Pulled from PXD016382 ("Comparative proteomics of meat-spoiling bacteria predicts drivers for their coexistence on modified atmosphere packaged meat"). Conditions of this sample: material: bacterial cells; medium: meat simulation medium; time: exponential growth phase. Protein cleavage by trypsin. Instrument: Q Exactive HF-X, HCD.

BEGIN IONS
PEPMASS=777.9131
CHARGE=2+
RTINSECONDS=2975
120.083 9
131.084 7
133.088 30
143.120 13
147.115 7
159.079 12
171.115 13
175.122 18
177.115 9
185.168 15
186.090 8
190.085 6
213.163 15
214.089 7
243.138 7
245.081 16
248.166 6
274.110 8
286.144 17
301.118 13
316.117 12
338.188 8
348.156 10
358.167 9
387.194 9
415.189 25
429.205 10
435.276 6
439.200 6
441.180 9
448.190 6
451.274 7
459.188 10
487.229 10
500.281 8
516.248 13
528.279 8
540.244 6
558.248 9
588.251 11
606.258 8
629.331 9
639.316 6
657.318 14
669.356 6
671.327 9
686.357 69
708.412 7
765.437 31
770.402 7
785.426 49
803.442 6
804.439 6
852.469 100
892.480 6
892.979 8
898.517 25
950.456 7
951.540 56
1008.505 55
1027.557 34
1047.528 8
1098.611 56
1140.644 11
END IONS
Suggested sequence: VADEIEIVGIH(ox)DTK
Match probability: 0.70
Observed mass: 1553.812 Da
Ion assignments: 686.357 y6 | 785.426 y7 | 1027.557 y9 | 415.189 b4 | 898.517 y8 | 286.144 b3 | 657.318 b6 | 143.120 a2 | 516.248 y4 | 171.115 b2 | 316.117 int(ADE) | 1140.644 y10 | 429.205 int(ADEI) | 358.167 int(DEI) | 629.331 y5 | 387.194 a4 | 500.281 a5 | 528.279 b5 | 147.115 y1 | 770.402 b7 | 248.166 y2 | 439.200 int(GIH(ox)D)